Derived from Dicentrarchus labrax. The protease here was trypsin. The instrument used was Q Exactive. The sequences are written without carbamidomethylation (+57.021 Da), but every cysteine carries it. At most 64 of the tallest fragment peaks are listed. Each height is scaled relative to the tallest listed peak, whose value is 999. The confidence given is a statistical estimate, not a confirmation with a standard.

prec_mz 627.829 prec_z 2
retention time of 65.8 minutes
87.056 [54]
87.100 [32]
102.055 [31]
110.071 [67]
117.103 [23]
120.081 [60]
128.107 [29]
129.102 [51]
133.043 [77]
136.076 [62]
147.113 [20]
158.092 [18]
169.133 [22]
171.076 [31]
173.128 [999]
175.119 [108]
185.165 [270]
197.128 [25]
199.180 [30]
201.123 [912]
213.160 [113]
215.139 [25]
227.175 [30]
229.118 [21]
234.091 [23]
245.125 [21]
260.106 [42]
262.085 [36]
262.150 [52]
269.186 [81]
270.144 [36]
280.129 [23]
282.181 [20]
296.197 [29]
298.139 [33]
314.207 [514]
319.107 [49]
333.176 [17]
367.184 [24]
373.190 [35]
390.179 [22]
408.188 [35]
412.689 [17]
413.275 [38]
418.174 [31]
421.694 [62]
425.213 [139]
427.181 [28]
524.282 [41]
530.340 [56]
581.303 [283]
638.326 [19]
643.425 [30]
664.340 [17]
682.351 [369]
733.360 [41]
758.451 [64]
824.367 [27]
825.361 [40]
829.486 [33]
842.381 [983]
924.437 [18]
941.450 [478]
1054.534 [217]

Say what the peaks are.
175.119: y1+ +R, 262.150: y2+ +S, 425.213: y3+ +Y, 524.282: y4+ +V, 581.303: y5+ +G, 682.351: y6+ +T, 842.381: y7+ +C, 421.694: y7++, 941.450: y8+ +V, 1054.534: y9+ +L, 201.123: b2+ +SI, 314.207: b3+ +L, 413.275: b4+ +V, 158.092: y1-NH3+, 245.125: y2-NH3+, 408.188: y3-NH3+, 664.340: y6-H2O+, 824.367: y7-H2O+, 825.361: y7-NH3+, 412.689: y7-H2O++, 296.197: b3-H2O+, 173.128: a2+, 185.165: int LV-CO, 199.180: int IL-CO, 213.160: int LV, 227.175: int IL, 234.091: int CT-CO, 260.106: int VC, 262.085: int CT, 319.107: int CTG, 373.190: int LVC, 418.174: int VCTG, 133.043: immonium C(cam), 136.076: immonium Y

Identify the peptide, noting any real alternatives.
SILVCTGVYSR, very strong